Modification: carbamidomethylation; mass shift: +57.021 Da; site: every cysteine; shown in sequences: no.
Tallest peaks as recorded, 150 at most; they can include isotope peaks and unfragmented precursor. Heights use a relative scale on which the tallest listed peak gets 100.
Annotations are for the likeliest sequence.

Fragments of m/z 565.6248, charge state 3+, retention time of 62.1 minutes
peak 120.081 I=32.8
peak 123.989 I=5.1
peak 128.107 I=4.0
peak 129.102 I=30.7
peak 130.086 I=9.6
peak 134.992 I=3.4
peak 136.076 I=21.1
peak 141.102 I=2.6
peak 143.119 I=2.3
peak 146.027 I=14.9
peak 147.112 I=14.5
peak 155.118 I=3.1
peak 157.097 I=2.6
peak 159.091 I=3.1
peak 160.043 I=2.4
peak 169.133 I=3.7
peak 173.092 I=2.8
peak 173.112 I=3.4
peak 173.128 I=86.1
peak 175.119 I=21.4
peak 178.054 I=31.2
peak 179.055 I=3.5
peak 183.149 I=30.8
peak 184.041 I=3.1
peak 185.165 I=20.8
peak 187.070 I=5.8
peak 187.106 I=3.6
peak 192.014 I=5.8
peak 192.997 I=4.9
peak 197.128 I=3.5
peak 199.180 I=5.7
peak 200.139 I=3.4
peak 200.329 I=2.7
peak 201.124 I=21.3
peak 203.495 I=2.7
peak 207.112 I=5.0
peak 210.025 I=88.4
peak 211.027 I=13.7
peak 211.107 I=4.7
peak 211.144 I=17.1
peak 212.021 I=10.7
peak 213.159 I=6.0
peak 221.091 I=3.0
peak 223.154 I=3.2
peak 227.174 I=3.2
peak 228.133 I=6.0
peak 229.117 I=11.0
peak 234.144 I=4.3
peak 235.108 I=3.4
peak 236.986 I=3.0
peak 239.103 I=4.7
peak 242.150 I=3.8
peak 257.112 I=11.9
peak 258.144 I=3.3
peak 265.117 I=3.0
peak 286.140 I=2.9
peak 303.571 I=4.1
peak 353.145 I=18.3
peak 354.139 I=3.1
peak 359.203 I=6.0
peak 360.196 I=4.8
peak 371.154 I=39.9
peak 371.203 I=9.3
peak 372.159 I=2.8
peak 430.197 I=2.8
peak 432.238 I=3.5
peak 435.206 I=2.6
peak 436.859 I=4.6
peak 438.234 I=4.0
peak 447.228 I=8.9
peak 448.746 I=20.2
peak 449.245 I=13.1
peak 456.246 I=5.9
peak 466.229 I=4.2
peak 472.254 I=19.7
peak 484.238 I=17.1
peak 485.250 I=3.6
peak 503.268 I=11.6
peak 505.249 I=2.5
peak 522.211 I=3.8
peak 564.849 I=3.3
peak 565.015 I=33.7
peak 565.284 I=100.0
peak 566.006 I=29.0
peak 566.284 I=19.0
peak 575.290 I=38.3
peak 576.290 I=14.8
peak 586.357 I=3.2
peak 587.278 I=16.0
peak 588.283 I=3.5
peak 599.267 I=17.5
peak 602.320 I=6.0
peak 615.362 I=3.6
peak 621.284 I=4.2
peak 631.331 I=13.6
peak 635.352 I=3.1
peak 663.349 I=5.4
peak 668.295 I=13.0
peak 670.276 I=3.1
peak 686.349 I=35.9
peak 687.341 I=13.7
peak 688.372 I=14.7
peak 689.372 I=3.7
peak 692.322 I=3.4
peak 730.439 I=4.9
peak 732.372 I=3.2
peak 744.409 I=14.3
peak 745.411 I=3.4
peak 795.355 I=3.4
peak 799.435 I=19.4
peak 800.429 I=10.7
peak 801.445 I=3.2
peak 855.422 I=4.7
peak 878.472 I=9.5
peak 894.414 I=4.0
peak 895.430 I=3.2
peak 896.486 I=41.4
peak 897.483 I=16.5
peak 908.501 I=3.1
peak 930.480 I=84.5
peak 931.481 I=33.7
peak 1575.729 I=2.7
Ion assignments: 147.112 -> y1 +K | 234.144 -> y2 +S | 371.203 -> y3 +H | 472.254 -> y4 +T | 587.278 -> y5 +D | 686.349 -> y6 +V | 799.435 -> y7 +L | 896.486 -> y8 +P | 448.746 -> y8++ | 257.112 -> b2 +[Delta:H(2)C(2)]-ET | 371.154 -> b3 +N | 484.238 -> b4 +L | 599.267 -> b5 +D | 129.102 -> y1-H2O | 130.086 -> y1-NH3 | 878.472 -> y8-H2O | 239.103 -> b2-H2O | 353.145 -> b3-H2O | 466.229 -> b4-H2O | 668.295 -> b6-H2O | 229.117 -> a2 | 456.246 -> a4 | 354.139 -> int. DTH | 663.349 -> int. PLVDTH | 372.159 -> b3 iso1 | 449.245 -> y8++ iso1 | 588.283 -> y5 iso1 | 897.483 -> y8 iso1
Likeliest peptide: [Delta:H(2)C(2)]-ETNLDSLPLVDTHSK (highly likely)
Modifications: an acetaldehyde adduct on the N-terminus; Calculated monoisotopic mass: 1693.8523 Da; Share of listed intensity explained: 28%; Bond coverage: 12 of 14; Species: Homo sapiens; Order not fixed by the main ion series: E1-T2, S6-L7

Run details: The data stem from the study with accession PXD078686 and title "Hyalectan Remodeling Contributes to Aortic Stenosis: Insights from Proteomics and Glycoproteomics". The sample derives from Homo sapiens. Human aortic valve leaflets from heart transplant donors (controls) and from patients with calcific aortic valve disease, the latter split into noncalcified and calcified regions, were profiled by extracellular matrix proteomics to study hyalectan remodelling. This dataset holds the guanidine hydrochloride (core matrisome) extracts. The sample: material: aortic valve leaflet; extract: 4 M guanidine hydrochloride extract (core matrisome), deglycosylated. Digest: trypsin. Precursors were fragmented using HCD; instrument: Q Exactive HF.